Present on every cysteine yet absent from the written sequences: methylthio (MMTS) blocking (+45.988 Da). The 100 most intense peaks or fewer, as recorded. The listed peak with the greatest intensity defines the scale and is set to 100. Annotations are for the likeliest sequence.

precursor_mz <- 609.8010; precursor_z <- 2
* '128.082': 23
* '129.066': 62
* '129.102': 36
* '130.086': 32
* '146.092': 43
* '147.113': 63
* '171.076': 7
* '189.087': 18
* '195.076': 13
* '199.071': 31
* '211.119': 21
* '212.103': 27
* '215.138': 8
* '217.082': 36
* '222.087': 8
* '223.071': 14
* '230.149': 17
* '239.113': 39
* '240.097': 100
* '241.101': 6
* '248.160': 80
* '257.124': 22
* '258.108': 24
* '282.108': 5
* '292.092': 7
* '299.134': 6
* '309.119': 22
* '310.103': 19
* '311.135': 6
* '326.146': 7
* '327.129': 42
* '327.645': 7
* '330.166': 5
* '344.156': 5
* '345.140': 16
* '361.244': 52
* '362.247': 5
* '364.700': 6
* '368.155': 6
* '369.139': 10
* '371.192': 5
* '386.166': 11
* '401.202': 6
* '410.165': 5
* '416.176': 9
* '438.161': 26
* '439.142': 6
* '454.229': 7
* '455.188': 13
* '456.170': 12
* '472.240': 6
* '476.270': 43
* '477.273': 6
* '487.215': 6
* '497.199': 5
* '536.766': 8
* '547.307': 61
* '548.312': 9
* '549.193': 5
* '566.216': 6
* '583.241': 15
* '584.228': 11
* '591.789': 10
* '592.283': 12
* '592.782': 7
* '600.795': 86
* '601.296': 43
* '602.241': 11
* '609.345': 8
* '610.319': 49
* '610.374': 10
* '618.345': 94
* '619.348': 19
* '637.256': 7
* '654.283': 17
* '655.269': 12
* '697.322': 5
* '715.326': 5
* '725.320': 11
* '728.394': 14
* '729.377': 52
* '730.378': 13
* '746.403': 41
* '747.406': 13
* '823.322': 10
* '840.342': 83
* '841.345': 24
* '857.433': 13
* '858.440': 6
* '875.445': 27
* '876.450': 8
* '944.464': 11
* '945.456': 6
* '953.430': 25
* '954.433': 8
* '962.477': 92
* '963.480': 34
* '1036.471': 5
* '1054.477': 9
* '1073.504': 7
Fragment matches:
240.097  b2-NH3
618.345  y6
962.477  y9
600.795  precursor-H2O^2
840.342  b8-H2O
248.160  y2
147.113  y1
547.307  y5
729.377  y7-NH3
361.244  y3
476.270  y4
601.296  precursor-H2O^2 isotope
327.129  b3-NH3
746.403  y7
239.113  b2-H2O
129.102  y1-H2O
217.082  int(SE)
963.480  y9 isotope
130.086  y1-NH3
199.071  int(SE-H2O)
875.445  y8
953.430  b9-H2O
258.108  int(EQ)
841.345  b8-H2O isotope
257.124  b2
619.348  y6 isotope
189.087  int(SE-CO)
654.283  b6-H2O
230.149  y2-H2O
345.140  int(QSE)
583.241  b5-H2O
728.394  y7-H2O
730.378  y7-NH3 isotope
455.188  b4-H2O
747.406  y7 isotope
857.433  y8-H2O
655.269  b6-NH3
456.170  b4-NH3
584.228  b5-NH3
725.320  b7-H2O
944.464  y9-H2O
386.166  int(QAAD)
548.312  y5 isotope
1054.477  b10-H2O
416.176  int(SEQA)
954.433  b9-H2O isotope
215.138  int(LT)
876.450  y8 isotope
536.766  y10-H2O^2
1073.504  y10-NH3
326.146  b3-H2O
945.456  y9-NH3
241.101  b2-NH3 isotope
364.700  y7-H2O^2
477.273  y4 isotope
401.202  int(ADLT)
858.440  y8-H2O isotope
371.192  int(AADL)
362.247  y3 isotope
344.156  b3
330.166  int(DLT)
Best match: QQSEQAADLTK
Confidence: firm
Modified residues: none
Calculated monoisotopic mass: 1217.5888 Da
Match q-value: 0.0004
Precursor neutral mass: 1217.587 Da
Cleavage: one end was not made by the enzyme
Order not shown by the fragments: none

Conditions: Origin (species): Marchantia polymorpha. Protein digestion was performed with trypsin. Instrument: Orbitrap Exploris 480, HCD.